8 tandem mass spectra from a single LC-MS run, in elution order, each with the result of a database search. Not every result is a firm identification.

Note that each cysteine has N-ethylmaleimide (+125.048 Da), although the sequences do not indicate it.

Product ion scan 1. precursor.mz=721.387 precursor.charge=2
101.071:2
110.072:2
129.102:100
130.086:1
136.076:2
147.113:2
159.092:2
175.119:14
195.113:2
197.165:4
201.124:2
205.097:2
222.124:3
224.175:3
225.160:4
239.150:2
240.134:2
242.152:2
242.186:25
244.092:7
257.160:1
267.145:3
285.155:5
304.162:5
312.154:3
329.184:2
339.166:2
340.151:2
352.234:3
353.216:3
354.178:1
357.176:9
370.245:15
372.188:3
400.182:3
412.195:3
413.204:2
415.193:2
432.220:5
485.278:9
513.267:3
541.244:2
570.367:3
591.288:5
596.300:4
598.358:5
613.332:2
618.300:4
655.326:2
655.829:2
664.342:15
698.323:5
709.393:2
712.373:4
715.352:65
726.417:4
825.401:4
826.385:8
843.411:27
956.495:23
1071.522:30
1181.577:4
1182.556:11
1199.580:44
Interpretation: LKQDIQPWQER as its M+1 isotope (high, 99%)
Share of listed intensity explained: 69%
Order taken from the database: none
Annotation: 175.119: y1, 304.162: y2, 432.220: y3, 618.300: y4, 715.352: y5, 843.411: y6, 956.495: y7, 1071.522: y8, 1199.580: y9, 664.342: y10(2+), 242.186: b2, 370.245: b3, 598.358: b5, 726.417: b6, 415.193: y3-17, 698.323: y5-17, 825.401: y6-18, 826.385: y6-17, 413.204: y6-18(2+), 1181.577: y9-18, 1182.556: y9-17, 591.288: y9-18(2+), 655.829: y10-17(2+), 224.175: b2-18, 225.160: b2-17, 352.234: b3-18, 353.216: b3-17, 709.393: b6-17, 712.373: precursor-17(2+), 242.152: int(IQ), 244.092: int(QD), 257.160: int(KQ), 357.176: int(QDI), 372.188: int(KQD), 412.195: int(QPW), 541.244: int(PWQE), 101.071: Q immonium, 159.092: W immonium

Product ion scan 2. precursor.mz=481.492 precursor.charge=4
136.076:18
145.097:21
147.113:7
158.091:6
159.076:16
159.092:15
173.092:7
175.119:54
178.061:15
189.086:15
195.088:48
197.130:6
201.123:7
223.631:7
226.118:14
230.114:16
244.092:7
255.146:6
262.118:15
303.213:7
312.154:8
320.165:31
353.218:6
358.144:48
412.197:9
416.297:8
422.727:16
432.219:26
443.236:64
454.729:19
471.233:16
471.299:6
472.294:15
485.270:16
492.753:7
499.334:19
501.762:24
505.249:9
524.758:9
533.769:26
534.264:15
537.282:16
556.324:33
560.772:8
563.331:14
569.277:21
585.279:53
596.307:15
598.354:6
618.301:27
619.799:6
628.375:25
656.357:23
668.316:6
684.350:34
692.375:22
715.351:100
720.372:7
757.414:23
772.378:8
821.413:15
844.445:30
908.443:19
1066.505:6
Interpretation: GHYLNVTAGTSEEM[+15.9949]LKR as its M+1 isotope (high, 99%)
Share of listed intensity explained: 57%
Order taken from the database: G1-H2
Annotation: 175.119: y1, 303.213: y2, 416.297: y3, 563.331: y4, 692.375: y5, 821.413: y6, 908.443: y7, 454.729: y7(2+), 505.249: y8(2+), 1066.505: y9, 533.769: y9(2+), 569.277: y10(2+), 619.799: y11(2+), 195.088: b2, 358.144: b3, 471.233: b4, 585.279: b5, 684.350: b6, 158.091: y1-17, 499.334: y4-64, 628.375: y5-64, 757.414: y6-64, 844.445: y7-64, 422.727: y7-64(2+), 501.762: y9-64(2+), 524.758: y9-18(2+), 537.282: y10-64(2+), 560.772: y10-17(2+), 443.236: a4, 230.114: int(TAG), 136.076: Y immonium

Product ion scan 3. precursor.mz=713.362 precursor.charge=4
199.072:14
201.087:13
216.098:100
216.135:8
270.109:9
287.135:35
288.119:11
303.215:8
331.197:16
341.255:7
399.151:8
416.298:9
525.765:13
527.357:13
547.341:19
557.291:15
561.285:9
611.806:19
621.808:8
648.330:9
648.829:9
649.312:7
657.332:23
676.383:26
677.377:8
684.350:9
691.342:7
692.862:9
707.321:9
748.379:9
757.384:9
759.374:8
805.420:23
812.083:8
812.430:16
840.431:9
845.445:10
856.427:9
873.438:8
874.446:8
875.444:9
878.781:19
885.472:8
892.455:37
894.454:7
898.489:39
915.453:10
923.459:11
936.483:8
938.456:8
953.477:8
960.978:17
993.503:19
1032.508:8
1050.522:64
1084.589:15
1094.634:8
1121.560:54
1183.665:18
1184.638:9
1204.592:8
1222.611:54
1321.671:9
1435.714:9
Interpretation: SQAETGEIKGHYLNVTAGTSEEMLKR as its M+1 isotope (high, 99%)
Share of listed intensity explained: 62%
Order taken from the database: S1-Q2, T5-K9, G10-H11, Y12-L13, K25-R26
Annotation: 303.215: y2, 416.298: y3, 547.341: y4, 676.383: y5, 805.420: y6, 892.455: y7, 993.503: y8, 1050.522: y9, 525.765: y9(2+), 1121.560: y10, 561.285: y10(2+), 1222.611: y11, 611.806: y11(2+), 1321.671: y12, 1435.714: y13, 856.427: y15(2+), 953.477: y17(2+), 812.083: y22(3+), 878.781: y24(3+), 216.098: b2, 287.135: b3, 874.446: y7-18, 1032.508: y9-18, 1204.592: y11-18, 199.072: b2-17, 270.109: b3-17, 399.151: b4-17, 201.087: int(AE), 288.119: int(ETG), 875.444: y7-18 13C

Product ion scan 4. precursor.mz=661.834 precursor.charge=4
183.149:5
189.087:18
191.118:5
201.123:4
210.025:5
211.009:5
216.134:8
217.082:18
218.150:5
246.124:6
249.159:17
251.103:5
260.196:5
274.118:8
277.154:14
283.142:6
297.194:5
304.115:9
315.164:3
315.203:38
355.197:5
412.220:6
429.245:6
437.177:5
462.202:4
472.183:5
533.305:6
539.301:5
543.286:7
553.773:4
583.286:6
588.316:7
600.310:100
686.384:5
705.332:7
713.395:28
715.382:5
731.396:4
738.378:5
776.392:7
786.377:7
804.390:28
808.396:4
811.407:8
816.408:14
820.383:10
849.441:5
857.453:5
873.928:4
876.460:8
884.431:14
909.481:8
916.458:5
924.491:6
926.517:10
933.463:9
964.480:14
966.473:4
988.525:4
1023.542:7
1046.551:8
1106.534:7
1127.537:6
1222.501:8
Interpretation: SESWSKVPEKLAFYDYIGNNPAK as its M+1 isotope (high, 99%)
Share of listed intensity explained: 63%
Order taken from the database: S1-E2, W4-V7, P8-D15, A22-K23
Annotation: 218.150: y2, 315.203: y3, 429.245: y4, 543.286: y5, 600.310: y6, 713.395: y7, 876.460: y8, 217.082: b2, 304.115: b3, 804.390: b7, 884.431: b15(2+), 201.123: y2-17, 297.194: y3-18, 412.220: y4-17, 583.286: y6-17, 472.183: b4-18, 786.377: b7-18, 189.087: a2, 776.392: a7, 216.134: int(SK), 246.124: int(SW-28), 249.159: int(YI-28), 274.118: int(SW), 277.154: int(YI), 283.142: int(NPA), 355.197: int(PEK), 686.384: int(PEKLAF)

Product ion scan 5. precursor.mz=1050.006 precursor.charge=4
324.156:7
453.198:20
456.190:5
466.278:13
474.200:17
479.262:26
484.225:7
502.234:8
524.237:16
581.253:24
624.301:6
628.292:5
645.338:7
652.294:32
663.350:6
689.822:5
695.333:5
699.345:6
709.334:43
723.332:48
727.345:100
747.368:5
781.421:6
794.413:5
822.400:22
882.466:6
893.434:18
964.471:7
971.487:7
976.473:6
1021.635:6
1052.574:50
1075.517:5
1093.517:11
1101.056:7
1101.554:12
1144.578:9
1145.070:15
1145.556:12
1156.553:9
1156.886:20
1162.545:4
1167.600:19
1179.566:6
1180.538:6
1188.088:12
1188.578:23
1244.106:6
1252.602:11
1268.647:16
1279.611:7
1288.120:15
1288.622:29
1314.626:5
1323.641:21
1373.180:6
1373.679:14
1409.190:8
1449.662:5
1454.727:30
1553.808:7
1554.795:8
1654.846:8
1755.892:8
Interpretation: M[+15.9949]TPQPGVPPEEAGAAVAAESSTGTWTTVWTDGLTSLDRYK as its M+3 isotope (high, 99%)
Share of listed intensity explained: 68%
Order taken from the database: M1-Q4, P5-V7, P8-A15, T22-T24, G32-L33, S35-D37, R38-K40
Annotation: 466.278: y3, 781.421: y6, 882.466: y7, 1052.574: y9, 1167.600: y10, 1268.647: y11, 1454.727: y12, 1553.808: y13, 1654.846: y14, 1755.892: y15, 971.487: y16(2+), 1101.056: y19(2+), 1188.088: y21(2+), 1252.602: y22(2+), 1288.120: y23(2+), 1323.641: y24(2+), 1373.180: y25(2+), 1156.553: y33(3+), 474.200: b4, 727.345: b7, 1449.662: b15, 1179.566: y21-17(2+), 1279.611: y23-17(2+), 1314.626: y24-18(2+), 456.190: b4-18, 663.350: b7-64, 709.334: b7-18, 699.345: a7, 324.156: int(PPE), 453.198: int(PPEE), 479.262: int(PQPGV), 502.234: int(VWTD), 524.237: int(PPEEA), 581.253: int(PPEEAG), 1101.554: y19(2+) 13C, 1156.886: y33(3+) 13C, 1288.622: y23(2+) 13C, 1373.679: y25(2+) 13C

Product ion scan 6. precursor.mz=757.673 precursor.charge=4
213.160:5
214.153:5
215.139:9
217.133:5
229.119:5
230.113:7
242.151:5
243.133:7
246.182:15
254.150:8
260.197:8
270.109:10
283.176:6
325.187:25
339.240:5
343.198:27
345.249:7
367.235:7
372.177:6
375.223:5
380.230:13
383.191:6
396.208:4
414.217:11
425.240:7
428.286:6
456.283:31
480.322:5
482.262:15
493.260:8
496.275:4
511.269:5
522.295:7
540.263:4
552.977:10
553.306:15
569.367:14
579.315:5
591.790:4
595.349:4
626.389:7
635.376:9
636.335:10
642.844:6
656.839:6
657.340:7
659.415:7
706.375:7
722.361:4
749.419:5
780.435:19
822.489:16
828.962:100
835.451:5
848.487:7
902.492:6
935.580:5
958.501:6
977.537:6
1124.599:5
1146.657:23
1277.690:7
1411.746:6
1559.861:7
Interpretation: ITQIIGPVLDATFPPGKMPNIYNSLVVK as its M+2 isotope (high, 99%)
Share of listed intensity explained: 66%
Order taken from the database: I1-T2, P7-T12, P15-K17, P19-Y22, N23-L25, V27-K28
Annotation: 246.182: y2, 345.249: y3, 659.415: y6, 1146.657: y10, 1277.690: y11, 1559.861: y14, 780.435: y14(2+), 828.962: y15(2+), 552.977: y15(3+), 902.492: y16(2+), 215.139: b2, 343.198: b3, 456.283: b4, 569.367: b5, 626.389: b6, 325.187: b3-18, 428.286: a4, 213.160: int(VL), 214.153: int(QI-28), 229.119: int(LD), 230.113: int(TQ), 242.151: int(QI), 254.150: int(GPV), 283.176: int(PGK), 367.235: int(IGPV), 380.230: int(PPGK), 414.217: int(PGKM), 425.240: int(PVLD), 496.275: int(PVLDA), 511.269: int(PPGKM), 553.306: y15(3+) 13C

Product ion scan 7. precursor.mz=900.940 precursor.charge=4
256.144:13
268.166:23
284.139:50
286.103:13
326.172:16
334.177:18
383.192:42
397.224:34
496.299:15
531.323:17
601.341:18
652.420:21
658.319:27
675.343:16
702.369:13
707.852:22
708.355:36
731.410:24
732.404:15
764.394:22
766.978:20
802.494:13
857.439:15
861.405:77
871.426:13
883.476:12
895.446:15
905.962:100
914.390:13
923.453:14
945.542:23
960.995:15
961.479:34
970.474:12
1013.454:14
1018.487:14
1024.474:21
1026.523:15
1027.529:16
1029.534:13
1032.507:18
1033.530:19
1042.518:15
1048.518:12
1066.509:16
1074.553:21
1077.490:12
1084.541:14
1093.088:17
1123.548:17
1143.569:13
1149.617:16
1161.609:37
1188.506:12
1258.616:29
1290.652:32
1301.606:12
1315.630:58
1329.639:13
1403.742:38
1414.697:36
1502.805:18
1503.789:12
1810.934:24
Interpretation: GIYPAVDPLDSTSTMLQ[+0.9840]PWIVGPEHYETAQGVK (low, 45%); alternatively GIYPAVDPLDSTSTMLQPWIVGPEHYETAQGVK as its M+1 isotope (low, 40%)
Either deamidation, or the instrument picked a heavier isotope.
Annotation under the best match: 895.446: y8, 1032.507: y9, 1258.616: y11, 1315.630: y12, 658.319: y12(2+), 1414.697: y13, 707.852: y13(2+), 764.394: y14(2+), 857.439: y15(2+), 1810.934: y16, 905.962: y16(2+), 970.474: y17(2+), 334.177: b3, 601.341: b6, 961.479: y17-18(2+), 1329.639: y24-17(2+), 268.166: int(PAV), 326.172: int(DPL), 383.192: int(PAVD), 397.224: int(PWI), 708.355: y13(2+) 13C

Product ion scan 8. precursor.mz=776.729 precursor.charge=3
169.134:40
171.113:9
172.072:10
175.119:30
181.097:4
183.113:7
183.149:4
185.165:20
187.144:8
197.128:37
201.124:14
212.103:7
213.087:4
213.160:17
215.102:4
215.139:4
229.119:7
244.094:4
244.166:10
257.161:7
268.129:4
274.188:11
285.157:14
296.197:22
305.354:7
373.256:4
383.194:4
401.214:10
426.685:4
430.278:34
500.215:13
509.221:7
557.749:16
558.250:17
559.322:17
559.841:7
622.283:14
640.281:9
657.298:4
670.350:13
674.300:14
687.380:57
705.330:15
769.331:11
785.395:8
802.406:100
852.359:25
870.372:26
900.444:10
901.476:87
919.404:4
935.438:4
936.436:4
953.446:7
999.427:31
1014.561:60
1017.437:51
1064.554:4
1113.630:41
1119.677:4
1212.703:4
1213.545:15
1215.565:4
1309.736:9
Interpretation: M[+15.9949]PTFFETFPVVLVDQEGVVR as its M+2 isotope (high, 98%)
Share of listed intensity explained: 74%
Order taken from the database: M1-F5
Annotation: 175.119: y1, 274.188: y2, 373.256: y3, 430.278: y4, 559.322: y5, 687.380: y6, 802.406: y7, 901.476: y8, 1014.561: y9, 1113.630: y10, 1212.703: y11, 640.281: b5, 769.331: b6, 870.372: b7, 1017.437: b8, 257.161: y2-17, 670.350: y6-17, 181.097: b2-64, 705.330: b6-64, 852.359: b7-18, 953.446: b8-64, 999.427: b8-18, 169.134: int(PV-28), 185.165: int(VL-28), 197.128: int(PV), 213.160: int(VL), 215.102: int(VD), 244.094: int(DQ), 296.197: int(PVV)

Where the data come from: Digestion enzyme: trypsin. Instrument: Q Exactive HF (fragmentation by HCD).